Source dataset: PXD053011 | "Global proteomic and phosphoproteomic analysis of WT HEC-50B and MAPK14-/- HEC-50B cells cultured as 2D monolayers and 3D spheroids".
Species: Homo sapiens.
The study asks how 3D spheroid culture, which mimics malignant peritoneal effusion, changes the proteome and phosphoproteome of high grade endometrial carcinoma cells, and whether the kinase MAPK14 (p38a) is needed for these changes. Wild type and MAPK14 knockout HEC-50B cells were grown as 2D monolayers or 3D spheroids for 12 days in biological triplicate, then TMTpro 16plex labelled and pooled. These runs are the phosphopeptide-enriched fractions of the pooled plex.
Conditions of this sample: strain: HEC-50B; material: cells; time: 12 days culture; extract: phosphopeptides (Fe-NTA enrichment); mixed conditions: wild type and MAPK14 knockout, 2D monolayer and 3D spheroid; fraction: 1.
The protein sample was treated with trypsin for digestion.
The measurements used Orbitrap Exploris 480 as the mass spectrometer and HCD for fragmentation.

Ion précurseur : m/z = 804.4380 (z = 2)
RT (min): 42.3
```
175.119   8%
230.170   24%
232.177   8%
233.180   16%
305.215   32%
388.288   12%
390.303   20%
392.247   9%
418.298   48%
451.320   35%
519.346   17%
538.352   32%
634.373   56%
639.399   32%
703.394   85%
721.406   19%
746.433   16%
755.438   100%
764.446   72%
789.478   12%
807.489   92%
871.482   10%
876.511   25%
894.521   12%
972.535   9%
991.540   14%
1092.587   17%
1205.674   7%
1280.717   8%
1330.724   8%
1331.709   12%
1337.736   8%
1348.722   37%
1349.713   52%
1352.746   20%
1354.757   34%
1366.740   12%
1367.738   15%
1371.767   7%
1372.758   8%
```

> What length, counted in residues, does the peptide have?
9 residues.

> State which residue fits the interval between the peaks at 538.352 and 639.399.
The observed gap, 101.047, agrees with the residue mass of threonine (T), 101.048.

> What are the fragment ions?
305.215 = whole tag | 390.303 = a1+ | 418.298 = b1+ | 451.320 = y1+ | 519.346 = b2+ | 538.352 = y2+ | 634.373 = b3+ | 639.399 = y3+ | 703.394 = b4-H3PO4+ | 755.438 = parent-H3PO4++ | 789.478 = y5-H2O+ | 807.489 = y5+ | 871.482 = b6-H3PO4+ | 876.511 = y6-H3PO4+ | 972.535 = b7-H3PO4+ | 991.540 = y7-H3PO4+ | 1092.587 = y8-H3PO4+

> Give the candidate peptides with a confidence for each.
1) [TMTpro]-LTDS[Phospho]PATSK[TMTpro] - fairly high

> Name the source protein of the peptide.
Zinc finger homeobox protein 3 (ZFHX3, Q15911), residues 1186 to 1194.

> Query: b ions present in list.
b1, b2 and b3.

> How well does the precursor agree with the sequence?
The theoretical value, m/z 804.4305, yields a relative error of +9.3 ppm.

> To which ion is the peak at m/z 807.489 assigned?
The ion y5+ accounts for m/z 807.489: the last 5 residues (PATSK), charge 1+.